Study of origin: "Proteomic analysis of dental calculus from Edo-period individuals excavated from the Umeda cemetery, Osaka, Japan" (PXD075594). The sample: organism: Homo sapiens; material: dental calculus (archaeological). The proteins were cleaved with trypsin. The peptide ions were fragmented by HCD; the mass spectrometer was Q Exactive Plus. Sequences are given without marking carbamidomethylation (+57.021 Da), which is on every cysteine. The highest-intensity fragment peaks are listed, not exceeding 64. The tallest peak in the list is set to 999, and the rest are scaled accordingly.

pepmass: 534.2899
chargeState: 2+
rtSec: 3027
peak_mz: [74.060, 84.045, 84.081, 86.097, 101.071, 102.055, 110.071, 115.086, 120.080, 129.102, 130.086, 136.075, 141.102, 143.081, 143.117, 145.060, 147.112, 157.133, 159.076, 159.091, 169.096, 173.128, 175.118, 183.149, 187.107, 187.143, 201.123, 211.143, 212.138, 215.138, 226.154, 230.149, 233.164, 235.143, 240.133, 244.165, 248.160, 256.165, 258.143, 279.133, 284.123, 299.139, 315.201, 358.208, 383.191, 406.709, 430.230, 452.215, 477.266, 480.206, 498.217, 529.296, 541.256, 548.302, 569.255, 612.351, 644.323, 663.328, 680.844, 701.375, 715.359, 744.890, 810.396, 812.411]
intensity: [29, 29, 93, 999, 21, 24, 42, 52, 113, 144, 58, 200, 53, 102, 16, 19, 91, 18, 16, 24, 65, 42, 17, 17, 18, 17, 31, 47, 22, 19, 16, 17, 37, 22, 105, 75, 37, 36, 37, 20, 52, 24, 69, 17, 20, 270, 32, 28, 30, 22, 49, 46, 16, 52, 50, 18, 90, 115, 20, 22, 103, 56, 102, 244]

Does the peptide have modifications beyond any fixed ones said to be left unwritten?
Yes, modified as follows: deamidation on N8.

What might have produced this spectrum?
AALPADVN[Deamidated]APK
Chance of being right: 99%
Runners-up: none in contention

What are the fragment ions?
86.10 is imm. L/I | 406.71 is y8++ | 812.41 is y8 | 129.10 is y1-H2O | 715.36 is y7 | 143.08 is b2 | 84.08 is imm. K-NH3 | 147.11 is y1 | 644.32 is y6 | 244.17 is y2 | 315.20 is y3 | 169.10 is internal PA | 130.09 is y1-NH3 | 141.10 is internal PA-CO | 284.12 is internal PAD | 115.09 is a2 | 569.26 is internal PADVN[Deamidated]A | 498.22 is internal PADVN[Deamidated] | 211.14 is internal LP | 529.30 is y5 | 256.17 is b3 | 430.23 is y4 | 383.19 is internal PADV | 183.15 is internal LP-CO | 226.15 is y2-H2O

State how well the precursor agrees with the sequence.
Calc. m/z 534.2902, error -0.6 ppm.

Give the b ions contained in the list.
b2 and b3.

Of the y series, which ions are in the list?
y1, y2, y3, y4, y5, y6, y7 and y8.

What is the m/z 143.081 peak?
The signal at m/z 143.081 corresponds to b2, namely the first 2 residues (AA), charge 1+.